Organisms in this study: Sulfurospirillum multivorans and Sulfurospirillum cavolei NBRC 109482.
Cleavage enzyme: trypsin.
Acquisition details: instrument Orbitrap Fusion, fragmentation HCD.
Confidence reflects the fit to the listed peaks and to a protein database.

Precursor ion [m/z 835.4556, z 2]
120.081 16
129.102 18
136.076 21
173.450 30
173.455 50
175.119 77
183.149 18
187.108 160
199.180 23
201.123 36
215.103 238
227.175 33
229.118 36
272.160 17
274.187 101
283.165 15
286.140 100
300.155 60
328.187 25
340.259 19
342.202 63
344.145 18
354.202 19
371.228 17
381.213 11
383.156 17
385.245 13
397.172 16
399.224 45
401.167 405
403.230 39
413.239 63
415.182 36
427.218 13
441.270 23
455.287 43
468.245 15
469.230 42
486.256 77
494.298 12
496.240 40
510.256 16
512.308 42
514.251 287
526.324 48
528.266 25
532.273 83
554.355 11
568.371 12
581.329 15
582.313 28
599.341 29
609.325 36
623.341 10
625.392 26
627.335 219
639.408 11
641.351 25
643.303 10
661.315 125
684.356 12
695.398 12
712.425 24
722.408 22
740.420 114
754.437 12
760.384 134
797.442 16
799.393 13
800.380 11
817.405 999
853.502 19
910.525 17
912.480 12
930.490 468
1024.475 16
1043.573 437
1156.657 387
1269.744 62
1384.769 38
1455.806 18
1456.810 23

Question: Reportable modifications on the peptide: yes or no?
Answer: Nope.

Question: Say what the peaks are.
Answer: {"y1 +R": 175.119, "y2 +V": 274.187, "y3 +E": 403.230, "y4 +E": 532.273, "y5 +E": 661.315, "y6 +V": 760.384, "y7 +G": 817.405, "y8 +L": 930.490, "y9 +L": 1043.573, "y10 +I": 1156.657, "y11 +I": 1269.744, "y12 +D": 1384.769, "y13 +A": 1455.806, "b2 +DV": 215.103, "b3 +A": 286.140, "b4 +D": 401.167, "b5 +I": 514.251, "b6 +I": 627.335, "b7 +L": 740.420, "b8 +L": 853.502, "b9 +G": 910.525, "y5-H2O": 643.303, "y7-H2O": 799.393, "y7-NH3": 800.380, "y8-H2O": 912.480, "b4-H2O": 383.156, "b5-H2O": 496.240, "b6-H2O": 609.325, "b7-H2O": 722.408, "a2": 187.108, "a5": 486.256, "a6": 599.341, "a7": 712.425, "int II-CO": 199.180, "int DI-CO": 201.123, "int II": 227.175, "int DI": 229.118, "int ADI": 300.155, "int IIL": 340.259, "int DII": 342.202, "int VADI": 399.224, "int ADII": 413.239, "int GVEE": 415.182, "int DIIL": 455.287, "y13 isotope": 1456.810}

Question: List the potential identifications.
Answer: DVADIILLGVEEEVR 0.99

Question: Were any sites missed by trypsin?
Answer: None present.

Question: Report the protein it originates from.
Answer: Phosphate acetyltransferase (CFH80_06145, A0A2D3WD30, Sulfurospirillum cavolei), residues 411 to 425; number of other genes with the same peptide: 1.

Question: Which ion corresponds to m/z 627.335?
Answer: For m/z 627.335, the assignment is b6: the first 6 residues (DVADII), charge 1+.